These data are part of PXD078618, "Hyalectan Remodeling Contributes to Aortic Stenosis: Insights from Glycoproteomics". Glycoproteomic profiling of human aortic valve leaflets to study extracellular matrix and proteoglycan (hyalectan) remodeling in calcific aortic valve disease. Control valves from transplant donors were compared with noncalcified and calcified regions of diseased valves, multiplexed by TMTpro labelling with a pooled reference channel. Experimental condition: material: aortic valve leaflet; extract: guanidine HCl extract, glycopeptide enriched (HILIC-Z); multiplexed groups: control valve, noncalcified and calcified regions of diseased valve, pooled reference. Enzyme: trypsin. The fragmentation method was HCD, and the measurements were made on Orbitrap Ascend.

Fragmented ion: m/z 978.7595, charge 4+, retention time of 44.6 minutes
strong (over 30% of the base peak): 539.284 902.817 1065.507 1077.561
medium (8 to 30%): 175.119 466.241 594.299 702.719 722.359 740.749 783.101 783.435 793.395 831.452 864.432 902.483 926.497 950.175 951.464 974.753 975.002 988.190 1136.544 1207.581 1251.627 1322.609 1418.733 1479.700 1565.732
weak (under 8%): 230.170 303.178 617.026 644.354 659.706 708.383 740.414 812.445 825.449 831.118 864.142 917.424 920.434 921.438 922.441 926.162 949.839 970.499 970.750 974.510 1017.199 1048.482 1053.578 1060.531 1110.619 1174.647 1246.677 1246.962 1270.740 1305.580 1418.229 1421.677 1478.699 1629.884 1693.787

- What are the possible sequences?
  [TMTpro]-RQSGQTDPLQK[TMTpro]EELQSGVDAANSAAQQYQR
Estimated confidence: very strong
Other candidates: -

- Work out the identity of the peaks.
  175.119: y1, 303.178: y2, 466.241: y3, 594.299: y4, 722.359: y5, 793.395: y6, 864.432: y7, 951.464: y8, 1065.507: y9, 1136.544: y10, 1207.581: y11, 1322.609: y12, 1421.677: y13, 1478.699: y14, 1565.732: y15, 1693.787: y16, 1418.229: y23^2, 1060.531: y26^3, 1077.561: b7, 539.284: b7^2, 644.354: b9^2, 708.383: b10^2, 659.706: b12^3, 1053.578: b13^2, 702.719: b13^3, 740.414: b14^3, 783.101: b15^3, 831.118: b17^3, 864.142: b18^3, 902.483: b19^3, 926.162: b20^3, 949.839: b21^3, 1048.482: y9-NH3, 1305.580: y12-NH3, 974.510: precursor-NH3^4, 740.749: b14^3 M+1, 783.435: b15^3 M+1, 831.452: b17^3 M+1, 902.817: b19^3 M+1, 926.497: b20^3 M+1, 950.175: b21^3 M+1, 974.753: precursor-NH3^4 M+1, 975.002: precursor-NH3^4 M+2, 1479.700: y14 M+1